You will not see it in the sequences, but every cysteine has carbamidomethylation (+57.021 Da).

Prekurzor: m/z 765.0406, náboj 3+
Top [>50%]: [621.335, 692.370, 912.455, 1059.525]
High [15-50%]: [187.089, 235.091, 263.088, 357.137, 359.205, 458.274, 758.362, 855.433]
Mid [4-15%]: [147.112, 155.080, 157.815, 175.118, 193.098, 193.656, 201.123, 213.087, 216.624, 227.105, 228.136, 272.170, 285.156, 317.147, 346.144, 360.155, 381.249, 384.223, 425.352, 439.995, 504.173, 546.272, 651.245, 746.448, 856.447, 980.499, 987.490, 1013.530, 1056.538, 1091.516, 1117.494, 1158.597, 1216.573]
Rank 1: MMVGPEIFETVFGYAYVSPR [0.99]
Mods: none
Precursor error: +1.8 ppm
Explained intensity: 67%
From protein: Esterase (B9G79_14775, A0A1Z3NB82)
Neutral mass: 2292.100 Da
Peak annotations: 155.080 is internal GP, 175.118 is y1, 201.123 is internal TV, 227.105 is internal PE, 235.091 is a2, 263.088 is b2, 272.170 is y2, 359.205 is y3, 458.274 is y4, 621.335 is y5, 692.370 is y6, 758.362 is b7, 855.433 is y7, 912.455 is y8, 1059.525 is y9, 1117.494 is b10-H2O, 1158.597 is y10, 1216.573 is b11-H2O

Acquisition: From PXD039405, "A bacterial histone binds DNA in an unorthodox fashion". Recorded for this sample: organism: Bdellovibrio bacteriovorus; material: cells; extract: whole cell extract; method: Q Exactive, HCD, 120 min gradient. Digestion protease: trypsin. Fragmentation: HCD.